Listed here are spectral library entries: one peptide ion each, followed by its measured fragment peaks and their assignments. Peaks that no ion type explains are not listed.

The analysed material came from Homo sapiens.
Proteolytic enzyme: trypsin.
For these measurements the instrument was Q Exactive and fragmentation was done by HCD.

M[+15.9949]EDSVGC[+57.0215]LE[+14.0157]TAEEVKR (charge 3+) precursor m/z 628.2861
[102.0556,20%] [imm(E)]; [133.0431,19%] [imm(C(cam))]; [173.0923,7%] [internal TA]
[175.1191,75%] [y1]; [213.0875,9%] [b2-CH4SO]; [218.0592,10%] [internal GC[+57.0215]]
[249.0903,25%] [a2]; [259.0735,10%] [b2-H2O]; [277.0871,31%] [b2]
[302.1339,6%] [internal DSV]; [303.2137,9%] [y2]; [392.1115,10%] [b3]
[402.2821,9%] [y3]; [461.1378,8%] [b4-H2O]; [479.2514,7%] [y8-H2O^2]
[531.3251,24%] [y4]; [653.3264,29%] [y11^2]; [660.3658,32%] [y5]
[731.4040,53%] [y6]; [795.2648,9%] [b7]; [832.4520,100%] [y7]
[844.3512,7%] [b8-CH4SO]; [975.5150,59%] [y8]; [1305.6515,7%] [y11]
[1306.6484,7%] [y11 iso1]
Estimated confidence: fairly high, 90%